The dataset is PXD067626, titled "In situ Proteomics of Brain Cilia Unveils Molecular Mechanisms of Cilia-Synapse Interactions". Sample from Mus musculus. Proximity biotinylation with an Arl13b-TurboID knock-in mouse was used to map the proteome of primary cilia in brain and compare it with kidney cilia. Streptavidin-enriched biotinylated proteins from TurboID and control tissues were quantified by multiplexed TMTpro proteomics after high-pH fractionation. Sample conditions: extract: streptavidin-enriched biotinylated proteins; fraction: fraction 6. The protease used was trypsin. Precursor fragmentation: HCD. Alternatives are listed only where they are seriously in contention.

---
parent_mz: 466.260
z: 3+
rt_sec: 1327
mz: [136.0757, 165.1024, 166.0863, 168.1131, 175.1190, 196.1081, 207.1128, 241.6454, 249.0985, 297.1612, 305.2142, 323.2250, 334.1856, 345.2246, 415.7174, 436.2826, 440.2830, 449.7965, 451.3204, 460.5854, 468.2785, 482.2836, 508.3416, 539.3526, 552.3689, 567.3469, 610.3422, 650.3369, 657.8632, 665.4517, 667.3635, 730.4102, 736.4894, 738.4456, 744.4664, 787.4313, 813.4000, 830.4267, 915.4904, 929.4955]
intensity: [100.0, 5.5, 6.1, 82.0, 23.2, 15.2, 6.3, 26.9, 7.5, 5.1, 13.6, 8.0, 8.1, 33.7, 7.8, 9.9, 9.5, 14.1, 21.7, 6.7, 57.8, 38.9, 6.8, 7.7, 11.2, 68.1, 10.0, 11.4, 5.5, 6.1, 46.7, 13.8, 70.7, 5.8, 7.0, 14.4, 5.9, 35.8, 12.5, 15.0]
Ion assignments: y1 at 175.1190; y3 at 345.2246; y4 at 482.2836; y4^2 at 241.6454; y5 at 610.3422; y6 at 667.3635; y6^2 at 334.1856; y7 at 830.4267; y7^2 at 415.7174; y8 at 929.4955; b1 at 468.2785; b2 at 567.3469; b3 at 730.4102; b4 at 787.4313; b5 at 915.4904; y5-NH3^2 at 297.1612; y6-NH3 at 650.3369; y7-NH3 at 813.4000; a1 at 440.2830; a2 at 539.3526; precursor-NH3^3 at 460.5854; Y immonium at 136.0757; intact tag at 305.2142
Interpretation: [+304.2071]-YVYGQHGIR, 99%
Mods: a TMTpro tag on the N-terminus
Elemental formula: C58[13C]7H98N16[15N]2O16
Calculated monoisotopic mass: 1395.7584 Da
Protein: Solute carrier family 25 member 16 (Slc25a16, Q8C0K5)
Organism: Mus musculus
Neutral mass: 1395.758 Da